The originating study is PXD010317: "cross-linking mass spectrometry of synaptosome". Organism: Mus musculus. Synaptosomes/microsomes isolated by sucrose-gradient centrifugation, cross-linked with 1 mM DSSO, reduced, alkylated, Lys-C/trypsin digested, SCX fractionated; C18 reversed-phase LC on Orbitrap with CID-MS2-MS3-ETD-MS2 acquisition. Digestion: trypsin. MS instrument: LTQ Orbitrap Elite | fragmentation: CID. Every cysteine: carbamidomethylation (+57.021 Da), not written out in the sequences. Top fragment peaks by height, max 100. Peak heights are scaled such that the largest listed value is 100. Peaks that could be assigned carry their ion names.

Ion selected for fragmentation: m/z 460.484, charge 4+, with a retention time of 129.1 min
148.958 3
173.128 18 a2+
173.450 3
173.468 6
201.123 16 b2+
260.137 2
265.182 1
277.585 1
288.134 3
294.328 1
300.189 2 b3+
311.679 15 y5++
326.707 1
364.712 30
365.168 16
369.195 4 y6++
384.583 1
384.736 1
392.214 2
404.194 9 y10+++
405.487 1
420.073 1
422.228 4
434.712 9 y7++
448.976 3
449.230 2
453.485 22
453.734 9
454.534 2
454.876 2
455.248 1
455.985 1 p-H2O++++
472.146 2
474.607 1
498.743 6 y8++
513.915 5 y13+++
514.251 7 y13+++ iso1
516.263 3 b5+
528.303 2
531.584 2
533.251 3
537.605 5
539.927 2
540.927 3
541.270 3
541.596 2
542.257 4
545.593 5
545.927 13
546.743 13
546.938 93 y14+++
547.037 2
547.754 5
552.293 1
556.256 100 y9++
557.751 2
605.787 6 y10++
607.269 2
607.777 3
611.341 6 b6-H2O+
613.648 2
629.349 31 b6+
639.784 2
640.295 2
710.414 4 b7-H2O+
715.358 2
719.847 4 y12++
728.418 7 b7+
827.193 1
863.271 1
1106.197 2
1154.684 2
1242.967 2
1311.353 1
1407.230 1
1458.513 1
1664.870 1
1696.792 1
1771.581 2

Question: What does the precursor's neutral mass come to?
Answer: Multiplying (m/z − 1.00728) by 4 gives a neutral mass of 1837.907 Da.

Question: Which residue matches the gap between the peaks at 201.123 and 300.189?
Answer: Gap of 99.066 observed, consistent with residue mass 99.068 for valine (V).

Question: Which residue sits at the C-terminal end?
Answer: Arginine, i.e. R.

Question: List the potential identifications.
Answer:
1. SIVTDLVS[Formyl]QMDPHGRR, probability 90%